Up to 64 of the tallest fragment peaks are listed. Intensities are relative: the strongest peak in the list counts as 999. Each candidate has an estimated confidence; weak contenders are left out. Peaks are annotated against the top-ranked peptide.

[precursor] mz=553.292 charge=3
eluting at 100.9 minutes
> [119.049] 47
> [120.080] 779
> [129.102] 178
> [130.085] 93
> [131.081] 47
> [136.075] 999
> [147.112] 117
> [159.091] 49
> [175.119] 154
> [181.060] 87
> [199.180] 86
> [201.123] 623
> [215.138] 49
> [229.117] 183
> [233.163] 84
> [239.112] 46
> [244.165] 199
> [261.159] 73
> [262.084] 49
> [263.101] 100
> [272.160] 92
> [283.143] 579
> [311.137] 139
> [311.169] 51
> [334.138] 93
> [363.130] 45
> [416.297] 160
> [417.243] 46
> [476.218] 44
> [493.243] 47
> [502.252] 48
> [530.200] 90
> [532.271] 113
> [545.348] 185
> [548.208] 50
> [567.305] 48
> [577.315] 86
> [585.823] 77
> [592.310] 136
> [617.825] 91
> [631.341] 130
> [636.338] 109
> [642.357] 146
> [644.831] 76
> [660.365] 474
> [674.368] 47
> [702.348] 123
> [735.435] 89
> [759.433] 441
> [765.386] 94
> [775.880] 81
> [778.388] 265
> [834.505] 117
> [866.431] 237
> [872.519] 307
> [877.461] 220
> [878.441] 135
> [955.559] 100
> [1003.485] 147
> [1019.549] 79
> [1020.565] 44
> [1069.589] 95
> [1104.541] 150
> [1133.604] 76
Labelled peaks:
- 147.112: y1
- 416.297: y3
- 660.365: y5
- 759.433: y6
- 872.519: y7
- 1019.549: y8
- 1133.604: y9
- 567.305: y9 2+
- 617.825: y10 2+
- 674.368: y11 2+
- 311.137: b2
- 129.102: y1-H2O
- 130.085: y1-NH3
- 642.357: y5-H2O
- 955.559: y8-CH4SO
- 585.823: y10-CH4SO 2+
- 283.143: a2
- 215.138: internal LT
- 233.163: internal FL-CO
- 261.159: internal FL
- 262.084: internal NM[Oxidation]
- 363.130: internal TNM[Oxidation]
- 476.218: internal LTNM[Oxidation]
- 120.080: imm. F
- 136.075: imm. Y
Best candidate: YFLTNM[Oxidation]LVDELRK
Probability correct: 99%
Alternative assignments: none
Formula: C75H120N18O22S
Cleavages seen: 9 of 12
Neutral mass: 1656.854 Da

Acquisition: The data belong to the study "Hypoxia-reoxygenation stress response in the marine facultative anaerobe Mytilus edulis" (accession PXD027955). Sample origin: Mytilus edulis. Experimental condition: material: digestive gland mitochondria; extract: phosphoprotein enrichment; treatment: normoxic control. Protein digestion was performed with trypsin. Data acquired on Q Exactive.